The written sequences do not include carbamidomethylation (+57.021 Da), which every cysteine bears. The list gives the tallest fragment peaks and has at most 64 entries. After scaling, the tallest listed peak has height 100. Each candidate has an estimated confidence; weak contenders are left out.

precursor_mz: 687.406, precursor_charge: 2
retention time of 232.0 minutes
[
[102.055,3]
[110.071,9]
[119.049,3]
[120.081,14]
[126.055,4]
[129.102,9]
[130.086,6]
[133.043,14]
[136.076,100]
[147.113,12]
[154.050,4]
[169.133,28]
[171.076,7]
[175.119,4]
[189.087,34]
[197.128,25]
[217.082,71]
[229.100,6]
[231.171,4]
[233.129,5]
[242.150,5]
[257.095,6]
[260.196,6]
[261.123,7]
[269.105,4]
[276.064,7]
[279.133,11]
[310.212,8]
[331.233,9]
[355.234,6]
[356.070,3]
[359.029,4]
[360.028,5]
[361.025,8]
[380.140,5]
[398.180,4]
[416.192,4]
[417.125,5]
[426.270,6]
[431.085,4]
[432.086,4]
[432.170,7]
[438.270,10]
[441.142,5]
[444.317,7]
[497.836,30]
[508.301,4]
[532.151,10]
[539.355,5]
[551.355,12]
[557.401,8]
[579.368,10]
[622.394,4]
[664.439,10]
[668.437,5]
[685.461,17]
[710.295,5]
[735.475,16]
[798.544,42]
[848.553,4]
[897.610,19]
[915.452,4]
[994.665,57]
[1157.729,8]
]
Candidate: SEYPVIQLLALK 99%
Theoretical neutral mass: 1372.7966 Da | Matched intensity: 73% | Cleavages seen: 10 of 11 | Taxon: Homo sapiens | Observed mass: 1372.797 Da | Order not fixed by the main ion series: S1-E2
Fragment ions:
[
[102.055,3] (imm(E))
[110.071,9] (?)
[119.049,3] (?)
[120.081,14] (?)
[126.055,4] (?)
[129.102,9] (y1-H2O)
[130.086,6] (y1-NH3)
[133.043,14] (?)
[136.076,100] (imm(Y))
[147.113,12] (y1)
[154.050,4] (?)
[169.133,28] (internal-PV-CO)
[171.076,7] (?)
[175.119,4] (?)
[189.087,34] (a2)
[197.128,25] (internal-PV)
[217.082,71] (b2)
[229.100,6] (?)
[231.171,4] (?)
[233.129,5] (internal-YP-CO)
[242.150,5] (internal-IQ)
[257.095,6] (?)
[260.196,6] (y2)
[261.123,7] (internal-YP)
[269.105,4] (?)
[276.064,7] (?)
[279.133,11] (?)
[310.212,8] (internal-PVI)
[331.233,9] (y3)
[355.234,6] (internal-IQL)
[356.070,3] (?)
[359.029,4] (?)
[360.028,5] (?)
[361.025,8] (?)
[380.140,5] (?)
[398.180,4] (?)
[416.192,4] (?)
[417.125,5] (?)
[426.270,6] (internal-QLLA)
[431.085,4] (?)
[432.086,4] (?)
[432.170,7] (?)
[438.270,10] (internal-PVIQ)
[441.142,5] (?)
[444.317,7] (y4)
[497.836,30] (y9 2+)
[508.301,4] (?)
[532.151,10] (?)
[539.355,5] (?)
[551.355,12] (internal-PVIQL)
[557.401,8] (y5)
[579.368,10] (y10 2+)
[622.394,4] (?)
[664.439,10] (internal-PVIQLL)
[668.437,5] (y6-NH3)
[685.461,17] (y6)
[710.295,5] (?)
[735.475,16] (?)
[798.544,42] (y7)
[848.553,4] (?)
[897.610,19] (y8)
[915.452,4] (?)
[994.665,57] (y9)
[1157.729,8] (y10)
]

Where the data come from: The material is from Homo sapiens. Sample conditions: material: ejaculated spermatozoa. The proteins were cleaved with trypsin. Fragmentation was carried out by HCD.